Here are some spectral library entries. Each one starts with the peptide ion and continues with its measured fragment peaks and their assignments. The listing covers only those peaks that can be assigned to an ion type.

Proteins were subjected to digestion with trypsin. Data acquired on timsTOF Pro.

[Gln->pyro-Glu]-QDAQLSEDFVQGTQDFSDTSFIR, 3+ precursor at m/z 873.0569
298.101 17 b3
315.126 22 int. DAQ
332.104 17 int. SED
426.159 100 b4
479.173 18 int. SEDF
511.249 20 a5
522.300 43 y4
539.242 69 b5
608.262 20 b6-H2O
623.347 33 y5
626.273 24 b6
738.373 38 y6
825.405 88 y7
870.342 20 b8
972.471 48 y8
1017.413 20 b9
1087.497 63 y9
1215.563 21 y10
1373.626 21 y12
1501.689 54 y13
2060.906 32 y18-H2O
2373.078 48 y21-H2O
Certainty: high, 99%

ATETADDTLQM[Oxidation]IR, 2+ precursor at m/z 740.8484
456.205 7 b5-H2O
563.294 47 y4
571.233 12 b6-H2O
590.285 9 y10^2
612.380 11 y5-CH4SO
676.377 30 y5
704.274 13 b7
713.428 8 y6-CH4SO
777.424 33 y6
874.445 11 y7-H2O
892.451 44 y7
943.474 22 y8-CH4SO
1007.475 100 y8
1014.517 15 y9-CH4SO
1078.516 86 y9
1115.559 11 y10-CH4SO
1179.562 36 y10
1308.606 11 y11
1391.636 16 y12-H2O
Certainty: high, 99%

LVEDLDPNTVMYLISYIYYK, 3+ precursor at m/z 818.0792
310.172 8 y2
408.192 8 int. MYL
457.225 9 b4
473.188 10 int. EDLD
473.235 31 y3
543.258 8 int. PNTVM
570.311 15 b5
685.338 40 b6
749.385 33 y5
836.414 91 y6
884.450 18 y14^2
896.429 13 b8
949.495 100 y7
979.471 26 b9-H2O
997.478 54 b9
1062.585 36 y8
1078.536 29 b10-H2O
1096.545 67 b10
1225.642 41 y9
1227.587 34 b11
1356.690 34 y10
1390.647 22 b12
Certainty: high, 99%

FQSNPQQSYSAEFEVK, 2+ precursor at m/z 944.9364
276.130 5 b2
354.175 2 int. PQQ
363.166 3 b3
449.215 2 a4
459.197 10 b4-H2O
460.177 5 b4-NH3
477.208 10 b4
522.294 3 y4
574.260 2 b5
651.330 6 y5
698.327 5 y12-NH3^2
702.320 6 b6
722.362 2 y6
807.376 5 y14^2
809.403 9 y7
813.350 3 b7-NH3
830.375 6 b7
917.410 3 b8
935.933 3 precursor-H2O^2
972.468 9 y8
1059.498 16 y9
1062.462 3 b9-H2O
1187.553 6 y10
1395.638 9 y12-NH3
1412.659 40 y12
1526.719 4 y13
1741.786 5 y15
1888.862 100 precursor
Certainty: high, 99%